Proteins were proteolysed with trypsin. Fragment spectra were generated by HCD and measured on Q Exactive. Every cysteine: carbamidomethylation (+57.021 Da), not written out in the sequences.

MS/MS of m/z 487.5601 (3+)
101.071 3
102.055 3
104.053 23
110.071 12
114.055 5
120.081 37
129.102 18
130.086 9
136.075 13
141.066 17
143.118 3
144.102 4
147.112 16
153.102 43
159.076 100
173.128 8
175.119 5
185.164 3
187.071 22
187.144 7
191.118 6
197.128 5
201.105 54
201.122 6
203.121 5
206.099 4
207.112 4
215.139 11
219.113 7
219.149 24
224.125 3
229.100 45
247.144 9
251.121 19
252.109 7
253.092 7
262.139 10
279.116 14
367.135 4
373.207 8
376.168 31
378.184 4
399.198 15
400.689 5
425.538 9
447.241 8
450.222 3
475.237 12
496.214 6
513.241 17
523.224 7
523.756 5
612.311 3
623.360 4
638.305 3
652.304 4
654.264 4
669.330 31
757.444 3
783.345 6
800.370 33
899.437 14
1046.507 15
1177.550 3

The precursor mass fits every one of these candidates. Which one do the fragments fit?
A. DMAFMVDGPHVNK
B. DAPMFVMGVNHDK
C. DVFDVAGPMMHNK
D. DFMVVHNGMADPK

It is B, DAPMFVMGVNHDK. Count of matched b and y ions: 1 for A, 14 for B, 1 for C and 1 for D.

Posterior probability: 99%
Ion assignments: a2+ (159.076) | PM-CO internal (201.105) | PM internal (229.100) | imm F (120.081) | y7+ (800.370) | PMF internal (376.168) | y6+ (669.330) | FV-CO internal (219.149) | imm M (104.053) | b2+ (187.071) | MF-CO internal (251.121) | y1-H2O+ (129.102) | y4+ (513.241) | y1+ (147.112) | y9+ (1046.507) | y3+ (399.198) | MF internal (279.116) | y8+ (899.437) | imm H (110.071) | PMFV internal (475.237) | y2+ (262.139) | FV internal (247.144) | y11+++ (425.538) | y1-NH3+ (130.086) | HD internal (253.092) | NH internal (252.109) | y4-NH3+ (496.214) | y7-NH3+ (783.345) | y7++ (400.689) | y9++ (523.756) | NHD internal (367.135) | MFV internal (378.184) | y6-NH3+ (652.304) | y10+ (1177.550) | y5+ (612.311) | y8++ (450.222)